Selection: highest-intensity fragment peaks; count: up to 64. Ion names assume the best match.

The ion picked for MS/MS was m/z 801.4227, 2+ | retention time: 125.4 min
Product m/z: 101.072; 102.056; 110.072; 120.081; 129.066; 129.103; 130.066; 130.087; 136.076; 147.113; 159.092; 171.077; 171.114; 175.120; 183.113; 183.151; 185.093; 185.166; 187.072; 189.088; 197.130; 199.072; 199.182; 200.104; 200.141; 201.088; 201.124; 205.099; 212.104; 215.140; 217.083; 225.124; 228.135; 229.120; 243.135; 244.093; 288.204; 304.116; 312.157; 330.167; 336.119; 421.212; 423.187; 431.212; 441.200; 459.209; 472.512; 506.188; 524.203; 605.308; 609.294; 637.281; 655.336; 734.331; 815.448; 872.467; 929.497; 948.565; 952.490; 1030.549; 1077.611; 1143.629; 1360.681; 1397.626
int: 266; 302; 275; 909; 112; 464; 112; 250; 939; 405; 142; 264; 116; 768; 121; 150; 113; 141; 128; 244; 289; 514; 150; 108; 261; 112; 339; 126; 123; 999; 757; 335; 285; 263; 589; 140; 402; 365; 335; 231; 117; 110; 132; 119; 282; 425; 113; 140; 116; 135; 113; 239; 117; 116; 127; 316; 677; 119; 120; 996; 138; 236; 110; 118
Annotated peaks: 147.113: y1 +K | 815.448: y7 | 872.467: y8 +G | 929.497: y9 +G | 1030.549: y10 +T | 1143.629: y11 +I | 243.135: b2 +EI | 330.167: b3 +S | 459.209: b4 +E | 129.103: y1-H2O | 130.087: y1-NH3 | 225.124: b2-H2O | 312.157: b3-H2O | 441.200: b4-H2O | 655.336: b6-H2O | 102.056: a1 | 215.140: a2 | 431.212: a4 | 212.104: GGP internal
Shortlist:
* EISEITGGPIN(+0.98)ETLK (0.99)
Molecular formula: C69H116N16O27 | Share of listed intensity explained: 40% | Bonds covered: 8 of 14 | Protein match: Malonyl-CoA decarboxylase, mitochondrial (MLYCD, O95822) | Neutral mass: 1600.831 Da | Residues whose order the peaks leave open: E1-I2, P9-L14

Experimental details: The origin of the sample is Homo sapiens. Experimental condition: method: Q Exactive, LC-MS/MS. The proteins had been digested by trypsin. Note that fragmentation was by HCD.